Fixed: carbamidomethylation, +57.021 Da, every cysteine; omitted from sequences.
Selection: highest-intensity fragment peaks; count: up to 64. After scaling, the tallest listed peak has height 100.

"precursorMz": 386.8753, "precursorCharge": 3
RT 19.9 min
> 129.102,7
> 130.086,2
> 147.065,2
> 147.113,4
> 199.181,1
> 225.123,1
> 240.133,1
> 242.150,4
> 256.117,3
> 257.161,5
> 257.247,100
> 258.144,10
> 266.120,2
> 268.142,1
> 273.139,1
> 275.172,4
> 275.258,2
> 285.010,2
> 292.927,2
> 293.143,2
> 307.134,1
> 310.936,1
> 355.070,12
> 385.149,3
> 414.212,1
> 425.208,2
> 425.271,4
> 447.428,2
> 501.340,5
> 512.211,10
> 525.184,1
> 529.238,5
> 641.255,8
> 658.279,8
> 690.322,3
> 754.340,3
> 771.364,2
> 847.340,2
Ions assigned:
147.11  y1 +K
275.17  y2 +Q
501.34  y4 +LI
414.21  b3 +QRE
529.24  b4 +D
658.28  b5 +E
771.36  b6 +L
129.10  y1-H2O
130.09  y1-NH3
257.16  y2-H2O
258.14  y2-NH3
268.14  b2-NH3
512.21  b4-NH3
256.12  b4-H2O++
641.26  b5-NH3
754.34  b6-NH3
ID: QREDELIQK
Posterior probability: 0.99
Monoisotopic mass: 1157.6041 Da
Matched intensity: 34%
Bond coverage: 6 of 8
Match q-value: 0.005
Precursor neutral mass: 1157.604 Da

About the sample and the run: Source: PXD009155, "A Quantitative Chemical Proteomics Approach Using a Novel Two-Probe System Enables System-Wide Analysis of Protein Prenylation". Species listed for the study: Homo sapiens and Mus musculus. The protease here was trypsin. What were the spectra measured on? Q Exactive.